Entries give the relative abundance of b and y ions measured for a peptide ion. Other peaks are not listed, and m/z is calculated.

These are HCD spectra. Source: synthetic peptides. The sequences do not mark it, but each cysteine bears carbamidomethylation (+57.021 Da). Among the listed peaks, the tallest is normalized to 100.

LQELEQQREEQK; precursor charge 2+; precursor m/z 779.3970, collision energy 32
147.113 19 y1
242.150 100 b2
275.171 23 y2
371.193 77 b3
404.214 8 y3
484.277 12 b4
594.304 19 y9^2
613.319 8 b5
642.315 4 b10^2
658.826 42 y10^2
689.358 23 y5
706.344 8 b11^2
722.855 35 y11^2
817.416 19 y6
945.475 46 y7
1025.537 8 b8
1074.517 58 y8
1154.580 8 b9
1187.601 46 y9
1283.623 46 b10
1316.644 88 y10
1411.681 19 b11

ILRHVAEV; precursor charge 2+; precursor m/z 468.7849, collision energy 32
118.086 15 y1
227.175 4 b2
247.129 6 y2
260.671 16 b4^2
310.206 45 b5^2
318.166 4 y3
345.724 56 b6^2
383.277 21 b3
410.245 49 b7^2
412.243 3 y7^2
520.335 100 b4
554.293 2 y5
619.404 44 b5
690.441 49 b6
710.394 22 y6
819.484 29 b7
823.478 22 y7

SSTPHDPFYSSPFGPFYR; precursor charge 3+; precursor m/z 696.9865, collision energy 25
175.071 3 b2
175.119 3 y1
291.655 3 y4^2
442.227 100 y7^2
485.743 18 y8^2
516.725 7 b9^2
560.241 6 b10^2
582.303 18 y4
603.757 4 b11^2
625.258 9 b6
639.325 36 y5
725.817 1 b13^2
754.328 3 b14^2
786.393 24 y6
869.379 21 b8
883.446 98 y7
907.420 4 y15^2
970.478 15 y8
1032.442 15 b9
1057.510 20 y9
1119.474 9 b10
1206.506 19 b11
1220.573 2 y10

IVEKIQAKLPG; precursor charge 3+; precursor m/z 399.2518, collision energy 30
173.092 100 y2
213.160 5 b2
286.176 11 y3
363.729 1 y7^2
414.271 2 y4
427.777 12 y8^2
455.790 3 b8^2
470.297 6 b4
485.308 5 y5
492.298 11 y9^2
541.832 9 y10^2
613.367 5 y6
726.451 4 y7
854.546 2 y8
910.572 12 b8

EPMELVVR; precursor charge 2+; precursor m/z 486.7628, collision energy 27
175.119 24 y1
227.103 1 b2
274.187 47 y2
358.143 1 b3
373.256 71 y3
373.715 16 y6^2
422.241 16 y7^2
486.340 100 y4
615.382 57 y5
746.423 49 y6

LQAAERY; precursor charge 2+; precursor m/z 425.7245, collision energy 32
182.081 7 y1
242.150 15 b2
269.635 2 y4^2
313.187 2 b3
338.182 10 y2
467.225 6 y3
538.262 23 y4
609.299 100 y5
737.358 20 y6

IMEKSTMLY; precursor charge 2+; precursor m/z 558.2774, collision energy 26
182.081 100 y1
245.132 24 b2
295.165 33 y2
374.174 4 b3
411.198 10 b7^2
426.206 2 y3
467.740 6 b8^2
501.735 4 y8^2
502.269 4 b4
589.301 3 b5
690.349 24 b6
742.380 8 y6
821.390 100 b7
871.423 68 y7
934.474 76 b8
1002.463 41 y8

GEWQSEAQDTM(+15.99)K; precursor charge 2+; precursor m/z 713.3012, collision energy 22
147.113 9 y1
187.071 6 b2
373.151 24 b3
395.196 13 y3
501.209 19 b4
510.223 20 y4
527.229 6 y9^2
588.241 13 b5
620.269 100 y10^2
638.281 22 y5
709.319 31 y6
717.284 14 b6
788.321 6 b7
838.361 29 y7
916.380 12 b8
925.393 98 y8
1053.452 29 y9
1279.490 5 b11

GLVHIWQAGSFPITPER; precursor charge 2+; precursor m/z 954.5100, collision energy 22
175.119 15 y1
401.214 49 y3
407.240 46 b4
502.262 25 y4
520.324 100 b5
706.404 33 b6
712.399 71 y6
819.923 57 y14^2
834.462 40 b7
859.467 16 y7
869.457 13 y15^2
905.499 26 b8
946.499 72 y8
962.521 17 b9
1003.521 46 y9
1049.553 8 b10
1074.558 39 y10
1196.621 24 b11
1202.616 35 y11
1388.696 88 y12
1406.758 12 b13
1501.780 27 y13
1507.806 21 b14

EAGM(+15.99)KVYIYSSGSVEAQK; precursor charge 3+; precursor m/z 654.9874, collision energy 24
147.113 12 y1
201.087 4 b2
346.208 11 y3
398.189 3 b7^2
403.206 6 y8^2
446.722 17 y9^2
454.731 13 b8^2
475.251 16 y4
528.254 28 y10^2
536.263 11 b9^2
574.320 20 y5
579.779 13 b10^2
632.307 5 b6
661.352 27 y6
718.373 87 y7
795.371 22 b7
805.405 91 y8
881.938 19 y16^2
892.437 100 y9
908.455 43 b8
1055.500 38 y10
1071.518 10 b9

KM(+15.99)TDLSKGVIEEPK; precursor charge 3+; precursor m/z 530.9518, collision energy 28
147.113 10 y1
244.166 100 y2
373.208 5 y3
439.226 10 b8^2
450.263 14 y8^2
488.760 14 b9^2
492.212 19 b4
493.779 5 y9^2
502.251 14 y4
545.302 10 b10^2
550.322 29 y10^2
605.296 14 b5
609.824 10 b11^2
615.335 38 y5
658.359 19 y12^2
674.345 38 b12^2
692.328 24 b6
714.403 14 y6
731.877 29 y13^2
771.425 62 y7
820.423 5 b7

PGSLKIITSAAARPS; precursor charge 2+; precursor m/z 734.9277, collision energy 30
203.103 26 y2
242.114 26 b3
355.198 37 b4
359.204 5 y3
483.293 53 b5
501.278 11 y5
557.833 11 y11^2
572.315 16 y6
596.377 42 b6
633.880 53 b13^2
657.891 5 y13^2
659.347 32 y7
686.401 11 y14^2
709.461 32 b7
760.395 68 y8
810.508 11 b8
873.479 100 y9
986.563 89 y10
1114.658 32 y11

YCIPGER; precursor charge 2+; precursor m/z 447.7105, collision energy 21
175.119 2 y1
324.101 62 b2
361.183 2 y3
366.179 4 y6^2
437.185 16 b3
458.236 100 y4
571.320 52 y5
731.350 10 y6

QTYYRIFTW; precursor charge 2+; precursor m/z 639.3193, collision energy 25
205.097 100 y1
230.114 25 b2
306.145 100 y2
393.177 4 b3
453.213 8 y3
486.751 4 b7^2
524.766 4 y7^2
537.274 13 b8^2
566.297 2 y4
712.341 4 b5
722.398 24 y5
825.425 9 b6
885.462 36 y6
972.494 35 b7
1048.525 76 y7
1073.542 36 b8
1149.573 14 y8